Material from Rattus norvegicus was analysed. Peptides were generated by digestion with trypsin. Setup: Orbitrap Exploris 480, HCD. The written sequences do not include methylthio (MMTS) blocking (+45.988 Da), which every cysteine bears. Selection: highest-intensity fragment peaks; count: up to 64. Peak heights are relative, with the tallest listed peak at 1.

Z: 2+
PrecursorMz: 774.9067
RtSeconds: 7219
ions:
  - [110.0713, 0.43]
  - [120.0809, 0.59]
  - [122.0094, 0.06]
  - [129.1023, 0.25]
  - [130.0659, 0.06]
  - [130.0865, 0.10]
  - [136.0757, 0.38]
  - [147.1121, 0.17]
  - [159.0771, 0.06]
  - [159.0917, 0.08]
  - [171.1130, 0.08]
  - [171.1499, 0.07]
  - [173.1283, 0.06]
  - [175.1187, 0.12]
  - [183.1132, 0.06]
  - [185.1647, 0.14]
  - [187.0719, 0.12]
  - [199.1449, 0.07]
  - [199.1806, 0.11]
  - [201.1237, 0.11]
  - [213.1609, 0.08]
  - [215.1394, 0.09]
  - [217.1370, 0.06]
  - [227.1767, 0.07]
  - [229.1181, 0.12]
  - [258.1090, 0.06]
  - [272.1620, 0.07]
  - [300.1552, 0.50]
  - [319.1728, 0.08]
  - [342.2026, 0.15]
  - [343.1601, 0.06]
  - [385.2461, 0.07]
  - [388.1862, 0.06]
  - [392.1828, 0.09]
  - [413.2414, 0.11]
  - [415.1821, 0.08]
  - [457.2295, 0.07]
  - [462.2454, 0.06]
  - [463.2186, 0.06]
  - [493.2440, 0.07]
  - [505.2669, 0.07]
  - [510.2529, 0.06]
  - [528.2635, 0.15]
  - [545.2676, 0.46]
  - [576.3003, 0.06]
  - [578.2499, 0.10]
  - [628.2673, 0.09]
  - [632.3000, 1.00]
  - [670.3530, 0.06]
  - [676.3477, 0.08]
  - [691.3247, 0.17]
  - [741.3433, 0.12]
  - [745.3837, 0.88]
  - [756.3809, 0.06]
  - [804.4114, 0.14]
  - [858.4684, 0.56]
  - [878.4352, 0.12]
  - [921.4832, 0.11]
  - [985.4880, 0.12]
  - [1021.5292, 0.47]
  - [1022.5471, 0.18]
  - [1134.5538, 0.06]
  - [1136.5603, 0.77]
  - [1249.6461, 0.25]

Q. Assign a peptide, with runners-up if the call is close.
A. {"ADILDYLLSPEGSR": 0.90}

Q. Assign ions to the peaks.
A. 136.0757 imm. Y, 159.0771 a2, 173.1283 int. LS-28, 175.1187 y1, 183.1132 int. LS-18, 187.0719 b2, 199.1806 int. IL-28, 201.1237 int. LS, 227.1767 int. IL, 229.1181 int. DI, 272.1620 a3, 300.1552 b3, 319.1728 y3, 342.2026 int. DIL, 385.2461 a4, 392.1828 int. LDY, 413.2414 b4, 457.2295 int. DILD, 505.2669 int. ILDY, 510.2529 b5-18, 528.2635 b5, 545.2676 y5, 632.3000 y6, 691.3247 b6, 745.3837 y7, 804.4114 b7, 858.4684 y8, 1021.5292 y9, 1136.5603 y10, 1249.6461 y11

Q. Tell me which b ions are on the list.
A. b2, b3, b4, b5, b6 and b7.

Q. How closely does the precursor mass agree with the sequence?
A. The m/z should be 774.8988 in theory, so the error is +10.1 ppm.

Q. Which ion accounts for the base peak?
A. m/z 632.3000 corresponds to y6, i.e. the last 6 residues (SPEGSR), charge 1+.